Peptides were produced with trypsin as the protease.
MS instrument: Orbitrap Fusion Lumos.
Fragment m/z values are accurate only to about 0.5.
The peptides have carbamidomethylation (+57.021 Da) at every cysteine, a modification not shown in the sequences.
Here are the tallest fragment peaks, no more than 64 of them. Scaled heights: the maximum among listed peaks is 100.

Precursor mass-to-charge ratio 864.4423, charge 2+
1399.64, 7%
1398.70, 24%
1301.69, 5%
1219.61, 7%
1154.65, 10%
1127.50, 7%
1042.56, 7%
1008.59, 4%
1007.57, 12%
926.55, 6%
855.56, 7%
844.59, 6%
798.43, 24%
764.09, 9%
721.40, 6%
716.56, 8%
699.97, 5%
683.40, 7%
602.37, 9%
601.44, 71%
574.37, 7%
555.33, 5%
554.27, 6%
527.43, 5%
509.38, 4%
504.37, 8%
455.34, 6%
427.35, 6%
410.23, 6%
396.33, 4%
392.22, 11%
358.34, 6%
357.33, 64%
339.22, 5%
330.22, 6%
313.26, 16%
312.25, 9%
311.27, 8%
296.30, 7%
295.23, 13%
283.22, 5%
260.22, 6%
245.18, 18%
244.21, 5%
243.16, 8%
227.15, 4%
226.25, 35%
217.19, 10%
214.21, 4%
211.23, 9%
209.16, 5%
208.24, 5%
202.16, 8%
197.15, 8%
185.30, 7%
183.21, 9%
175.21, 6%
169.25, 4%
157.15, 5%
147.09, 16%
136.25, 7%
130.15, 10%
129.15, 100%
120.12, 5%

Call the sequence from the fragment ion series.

Precursor neutral mass is 1726.870 Da (m/z 864.4423, charge state 2+).

y ions, from the C-terminus, starting at water plus a proton (19.018):
y1 147.09: +128.07 = K/Q
y2 260.22: +113.13 = L/I
y3 357.33: +97.11 = P
y4 504.37: +147.04 = F
y5 601.44: +97.07 = P
y6 716.56: +115.12 = D
y7 844.59: +128.03 = K/Q
y8 1007.57: +162.98 = Y
y9 1154.65: +147.08 = F
y10 1301.69: +147.04 = F
y11 1398.70: +97.01 = P
From the last y ion up to MH+: 329.18 = residues left unassigned

b series (read from the N-terminus; start 1.007, a proton):
b2 202.16: +201.15 = a mass that would fit N + S
b3 330.22: +128.06 = K/Q
b4 427.35: +97.13 = P
b5 574.37: +147.02 = F
b6 721.40: +147.03 = F
b? 1127.50: +406.10 = residues left unassigned

The steps fix [201.15 Da](K/Q)PFFY(K/Q)DPFPL(K/Q), where a mass stands for residues that they leave open. Each L may be isoleucine.

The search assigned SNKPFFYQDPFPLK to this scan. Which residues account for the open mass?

SN accounts for the 201.15 gap (calc. 201.075).
Peptide mass: 1726.872 Da (calculated).

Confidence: 0.99
Ion assignments:
120.12 immonium F
129.15 y1-H2O
136.25 immonium Y
147.09 y1
202.16 b2
243.16 y2-NH3
260.22 y2
312.25 b3-H2O
313.26 b3-NH3
330.22 b3
339.22 y3-H2O
357.33 y3
358.34 y3 iso1
410.23 b4-NH3
427.35 b4
504.37 y4
574.37 b5
601.44 y5
602.37 y5 iso1
699.97 y11^2+
716.56 y6
721.40 b6
764.09 y12^2+
844.59 y7
855.56 precursor-H2O^2+
1007.57 y8
1008.59 y8 iso1
1127.50 b9
1154.65 y9
1301.69 y10
1398.70 y11
1399.64 y11 iso1